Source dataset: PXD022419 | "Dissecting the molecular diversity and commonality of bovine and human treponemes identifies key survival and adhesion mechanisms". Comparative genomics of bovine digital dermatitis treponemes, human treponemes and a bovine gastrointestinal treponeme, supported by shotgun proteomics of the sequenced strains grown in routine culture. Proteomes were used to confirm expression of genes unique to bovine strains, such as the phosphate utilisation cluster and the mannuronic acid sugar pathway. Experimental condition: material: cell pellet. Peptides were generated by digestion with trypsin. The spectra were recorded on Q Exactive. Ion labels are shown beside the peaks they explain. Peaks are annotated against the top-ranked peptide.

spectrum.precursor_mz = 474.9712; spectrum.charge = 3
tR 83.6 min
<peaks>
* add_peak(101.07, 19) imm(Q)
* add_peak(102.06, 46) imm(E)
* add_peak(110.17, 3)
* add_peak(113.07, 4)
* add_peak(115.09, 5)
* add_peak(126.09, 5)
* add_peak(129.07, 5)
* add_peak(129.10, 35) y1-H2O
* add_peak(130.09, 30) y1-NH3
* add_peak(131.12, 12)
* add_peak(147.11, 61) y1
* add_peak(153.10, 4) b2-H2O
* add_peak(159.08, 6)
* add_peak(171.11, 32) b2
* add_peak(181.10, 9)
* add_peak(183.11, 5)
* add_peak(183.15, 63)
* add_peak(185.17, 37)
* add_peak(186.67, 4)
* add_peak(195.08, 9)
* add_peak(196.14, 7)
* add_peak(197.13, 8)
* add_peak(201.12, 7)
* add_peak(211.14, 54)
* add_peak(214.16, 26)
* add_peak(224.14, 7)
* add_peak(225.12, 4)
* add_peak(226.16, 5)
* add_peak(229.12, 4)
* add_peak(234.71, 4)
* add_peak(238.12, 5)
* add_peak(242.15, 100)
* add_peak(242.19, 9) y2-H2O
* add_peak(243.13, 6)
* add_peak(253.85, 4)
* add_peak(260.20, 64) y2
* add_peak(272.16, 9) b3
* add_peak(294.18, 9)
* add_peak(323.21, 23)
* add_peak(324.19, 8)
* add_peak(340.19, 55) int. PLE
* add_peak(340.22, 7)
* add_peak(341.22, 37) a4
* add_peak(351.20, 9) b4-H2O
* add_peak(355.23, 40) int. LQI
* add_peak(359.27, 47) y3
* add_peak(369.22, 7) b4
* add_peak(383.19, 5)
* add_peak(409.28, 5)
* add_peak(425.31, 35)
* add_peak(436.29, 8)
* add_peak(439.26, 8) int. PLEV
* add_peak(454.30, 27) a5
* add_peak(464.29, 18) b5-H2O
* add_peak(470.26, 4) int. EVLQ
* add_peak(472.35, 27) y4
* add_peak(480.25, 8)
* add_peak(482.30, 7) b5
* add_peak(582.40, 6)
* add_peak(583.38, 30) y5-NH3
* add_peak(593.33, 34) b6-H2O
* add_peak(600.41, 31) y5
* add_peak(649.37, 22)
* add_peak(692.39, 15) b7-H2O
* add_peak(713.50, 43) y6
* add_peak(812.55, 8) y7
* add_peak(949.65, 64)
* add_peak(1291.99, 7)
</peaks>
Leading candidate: LGTPLEVLQIVLK
Reliability: 99%
Alternatives: nothing close
Mods: none
Formula: C67H119N15O18
Calculated monoisotopic mass: 1421.8858 Da
Precursor mass error: +4.2 ppm
Bonds covered: 11 of 12
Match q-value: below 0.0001
Observed mass: 1421.892 Da